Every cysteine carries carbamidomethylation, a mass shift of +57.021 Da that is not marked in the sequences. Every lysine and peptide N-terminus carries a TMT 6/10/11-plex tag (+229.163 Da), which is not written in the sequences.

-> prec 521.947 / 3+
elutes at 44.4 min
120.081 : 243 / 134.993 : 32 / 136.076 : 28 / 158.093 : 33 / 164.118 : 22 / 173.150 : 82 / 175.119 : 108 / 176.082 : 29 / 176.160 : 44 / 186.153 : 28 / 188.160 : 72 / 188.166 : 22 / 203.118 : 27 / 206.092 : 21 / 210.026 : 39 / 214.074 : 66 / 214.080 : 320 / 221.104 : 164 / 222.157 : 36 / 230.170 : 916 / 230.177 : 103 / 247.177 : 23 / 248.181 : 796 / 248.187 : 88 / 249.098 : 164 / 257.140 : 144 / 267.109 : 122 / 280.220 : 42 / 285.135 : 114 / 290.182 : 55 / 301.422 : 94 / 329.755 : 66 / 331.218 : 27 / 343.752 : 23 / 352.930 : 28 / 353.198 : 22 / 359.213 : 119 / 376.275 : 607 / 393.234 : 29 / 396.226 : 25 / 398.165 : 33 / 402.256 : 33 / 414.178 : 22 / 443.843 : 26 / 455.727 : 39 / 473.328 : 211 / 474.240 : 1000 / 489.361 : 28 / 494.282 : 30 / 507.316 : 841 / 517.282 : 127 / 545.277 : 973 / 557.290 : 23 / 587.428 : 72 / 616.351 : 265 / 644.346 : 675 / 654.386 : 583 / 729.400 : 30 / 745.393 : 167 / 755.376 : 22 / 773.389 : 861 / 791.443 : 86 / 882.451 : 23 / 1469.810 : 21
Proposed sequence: EDAVEHFMK, secure
Mods: only the fixed ones
Elemental formula: C64[13C]8H112N14[15N]2O20S
Calculated monoisotopic mass: 1562.8169 Da
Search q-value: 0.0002
From protein: Poly [ADP-ribose] polymerase (Parp1, Q921K2)
Position in protein: 608-616
Species: Mus musculus
Precursor neutral mass: 1562.819 Da
Marked peaks: 120.081 imm F, 230.170 tag ion, 249.098 internal EH-H2O, 257.140 internal HF-CO, 267.109 internal EH, 285.135 internal HF, 331.218 a1, 359.213 b1, 376.275 y1, 396.226 y4++, 414.178 internal EHF, 455.727 b6++, 474.240 b2, 507.316 y2, 517.282 a3, 545.277 b3, 616.351 a4, 644.346 b4, 654.386 y3, 745.393 a5, 755.376 b5-H2O, 773.389 b5, 791.443 y4

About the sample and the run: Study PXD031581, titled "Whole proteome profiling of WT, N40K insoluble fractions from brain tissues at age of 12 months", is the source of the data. Species sampled: Mus musculus. The sample: run type: fraction series; material: hippocampus; time: 12 months of age; extract: RIPA-insoluble fraction (8 M urea, 2% SDS); tmt mix: wild type and N40K transgenic; fraction: 36. The digestion used trypsin. The spectra come from Q Exactive HF, and fragmentation was by HCD.